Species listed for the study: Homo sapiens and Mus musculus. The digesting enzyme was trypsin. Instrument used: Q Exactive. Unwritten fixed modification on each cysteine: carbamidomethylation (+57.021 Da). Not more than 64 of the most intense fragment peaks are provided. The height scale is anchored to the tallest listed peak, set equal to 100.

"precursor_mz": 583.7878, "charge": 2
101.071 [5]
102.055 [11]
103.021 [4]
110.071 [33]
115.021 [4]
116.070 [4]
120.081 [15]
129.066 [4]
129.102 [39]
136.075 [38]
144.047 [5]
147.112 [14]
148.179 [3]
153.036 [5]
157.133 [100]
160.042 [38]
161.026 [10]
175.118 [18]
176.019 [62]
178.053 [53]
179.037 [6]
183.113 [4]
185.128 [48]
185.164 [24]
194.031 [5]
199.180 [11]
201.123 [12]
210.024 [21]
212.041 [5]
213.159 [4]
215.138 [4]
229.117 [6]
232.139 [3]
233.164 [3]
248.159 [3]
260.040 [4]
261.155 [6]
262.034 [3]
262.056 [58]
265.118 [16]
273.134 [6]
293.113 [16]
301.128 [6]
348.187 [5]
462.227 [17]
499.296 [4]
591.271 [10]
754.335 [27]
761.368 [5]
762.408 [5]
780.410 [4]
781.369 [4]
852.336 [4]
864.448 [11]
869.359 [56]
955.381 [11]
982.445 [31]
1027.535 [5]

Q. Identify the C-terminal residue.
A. K (lysine).

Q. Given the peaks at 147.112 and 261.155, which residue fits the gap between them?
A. gap=114.043; residue=asparagine (N); residue mass=114.043

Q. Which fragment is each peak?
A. 102.055 (immonium E); 129.102 (y1-H2O); 136.075 (immonium Y); 147.112 (y1); 157.133 (a2); 185.128 (b2); 261.155 (y2); 348.187 (y3); 462.227 (y4); 591.271 (y5); 754.335 (y6); 852.336 (y7-NH3); 869.359 (y7); 982.445 (y8)

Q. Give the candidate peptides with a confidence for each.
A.
* ALIDYENSNK	99%

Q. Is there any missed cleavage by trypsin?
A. There are none.